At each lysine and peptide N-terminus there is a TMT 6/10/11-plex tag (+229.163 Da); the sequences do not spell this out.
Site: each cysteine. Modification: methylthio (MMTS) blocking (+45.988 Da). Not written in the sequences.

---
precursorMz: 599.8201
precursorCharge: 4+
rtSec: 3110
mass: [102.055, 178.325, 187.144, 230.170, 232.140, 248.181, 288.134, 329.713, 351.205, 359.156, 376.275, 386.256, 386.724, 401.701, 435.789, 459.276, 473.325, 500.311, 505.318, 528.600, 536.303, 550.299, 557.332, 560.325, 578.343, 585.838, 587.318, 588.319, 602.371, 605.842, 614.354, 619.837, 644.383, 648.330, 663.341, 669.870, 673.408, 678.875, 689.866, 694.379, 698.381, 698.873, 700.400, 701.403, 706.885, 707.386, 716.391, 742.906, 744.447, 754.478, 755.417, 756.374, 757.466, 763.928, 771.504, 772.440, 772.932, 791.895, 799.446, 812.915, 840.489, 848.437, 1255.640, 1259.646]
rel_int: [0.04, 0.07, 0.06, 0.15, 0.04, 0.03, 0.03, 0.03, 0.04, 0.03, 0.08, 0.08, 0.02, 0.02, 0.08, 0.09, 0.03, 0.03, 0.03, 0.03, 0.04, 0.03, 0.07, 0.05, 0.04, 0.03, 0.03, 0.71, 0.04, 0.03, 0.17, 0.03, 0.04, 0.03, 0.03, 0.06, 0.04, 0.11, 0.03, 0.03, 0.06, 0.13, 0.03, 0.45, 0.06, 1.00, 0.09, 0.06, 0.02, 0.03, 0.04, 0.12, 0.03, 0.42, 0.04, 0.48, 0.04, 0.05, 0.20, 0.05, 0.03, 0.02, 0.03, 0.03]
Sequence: ASAELALGENNEVLKS[Phospho]GR
How sure: 99%
Close rivals: -
Precursor error: -0.0 ppm
Bond coverage: 7 of 17
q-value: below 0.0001
Protein: Aspartate aminotransferase, mitochondrial (Got2, P05202)
Measured neutral mass: 2395.251 Da
Order taken from the database: A1-A3, G8-E9, N10-S16, G17-R18
Fragment ions: 102.055 is immonium E; 230.170 is whole tag; 232.140 is y2; 329.713 is y4-H3PO4(2+); 386.256 is y5-H3PO4(2+); 435.789 is y6-H3PO4(2+); 459.276 is b3; 500.311 is y7-H3PO4(2+); 557.332 is y8-H3PO4(2+); 560.325 is a4; 588.319 is b4; 614.354 is y9-H3PO4(2+); 663.341 is y9(2+); 673.408 is a5; 678.875 is y10-H3PO4(2+); 701.403 is b5; 707.386 is y11-H3PO4(2+); 744.447 is a6; 756.374 is y11(2+); 763.928 is y12-H3PO4(2+); 771.504 is y5-H3PO4; 772.440 is b6; 799.446 is y13-H3PO4(2+); 812.915 is y12(2+); 848.437 is y13(2+)

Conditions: Taxon: Mus musculus. Conditions of this sample: strain: C57BL/6J; material: quadriceps muscle; extract: TiO2 phosphopeptide enrichment (acetyl-lysine flow-through); sex: female; mixed groups: young, aged, aged + Corylin, pooled reference. Proteolytic enzyme: trypsin. The mass spectrometer used for acquisition was Orbitrap Fusion Lumos.